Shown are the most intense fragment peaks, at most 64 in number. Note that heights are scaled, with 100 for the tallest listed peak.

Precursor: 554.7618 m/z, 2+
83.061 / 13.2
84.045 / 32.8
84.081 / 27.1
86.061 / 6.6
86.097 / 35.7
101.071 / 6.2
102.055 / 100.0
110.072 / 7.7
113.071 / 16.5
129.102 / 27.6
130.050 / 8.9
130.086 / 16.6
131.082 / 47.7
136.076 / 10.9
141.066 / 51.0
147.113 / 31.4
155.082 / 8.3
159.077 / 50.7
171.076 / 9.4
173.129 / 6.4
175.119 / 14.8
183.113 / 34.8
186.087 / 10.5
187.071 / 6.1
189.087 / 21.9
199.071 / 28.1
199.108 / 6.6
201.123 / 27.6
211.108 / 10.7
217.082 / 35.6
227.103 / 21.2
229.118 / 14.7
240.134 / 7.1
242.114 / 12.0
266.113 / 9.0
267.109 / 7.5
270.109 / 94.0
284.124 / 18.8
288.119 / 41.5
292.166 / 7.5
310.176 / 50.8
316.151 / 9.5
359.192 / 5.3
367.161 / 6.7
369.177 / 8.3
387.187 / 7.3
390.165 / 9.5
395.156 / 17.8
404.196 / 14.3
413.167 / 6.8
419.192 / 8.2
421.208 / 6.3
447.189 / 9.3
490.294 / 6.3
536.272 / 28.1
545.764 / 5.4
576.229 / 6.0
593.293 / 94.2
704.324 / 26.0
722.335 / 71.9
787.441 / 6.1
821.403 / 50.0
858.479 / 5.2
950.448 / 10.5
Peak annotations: 147.11 [y1 +K], 310.18 [y2 +Y], 536.27 [y4 +PE], 593.29 [y5 +G], 722.34 [y6 +E], 821.40 [y7 +V], 950.45 [y8 +E], 159.08 [b2 +AS], 288.12 [b3 +E], 387.19 [b4 +V], 129.10 [y1-H2O], 130.09 [y1-NH3], 292.17 [y2-H2O], 421.21 [y3-H2O], 704.32 [y6-H2O], 141.07 [b2-H2O], 270.11 [b3-H2O], 369.18 [b4-H2O], 131.08 [a2], 359.19 [a4], 155.08 [int. GP], 187.07 [int. EG], 189.09 [int. SE-CO], 199.07 [int. SE-H2O], 199.11 [int. PE-CO], 201.12 [int. EV-CO], 211.11 [int. EV-H2O], 217.08 [int. SE], 227.10 [int. PE], 229.12 [int. EV], 266.11 [int. EGP-H2O], 284.12 [int. EGP], 316.15 [int. SEV], 390.17 [int. PEY], 413.17 [int. EGPE], 447.19 [int. GPEY], 84.05 [imm E-H2O], 84.08 [imm K-NH3], 102.06 [imm E], 136.08 [imm Y]
ID: ASEVEGPEYK
ID confidence: 99%
Runners-up: none found
Mods: none
Molecular formula: C48H73N11O19
Calculated monoisotopic mass: 1107.5084 Da
Error: +0.6 ppm
Bonds covered: 7 of 9
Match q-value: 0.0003
Protein: AHNAK nucleoprotein (AHNAK, A0A671VWS5)
Species: Sparus aurata
Observed mass: 1107.509 Da
Order taken from the database: A1-S2, P7-E8

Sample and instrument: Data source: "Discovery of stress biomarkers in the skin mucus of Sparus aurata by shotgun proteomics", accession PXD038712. The sample under study is from Sparus aurata. Conditions of this sample: material: skin mucus; treatment: hypoxia. Protease for the digest: trypsin. The mass spectrometer used for acquisition was Q Exactive.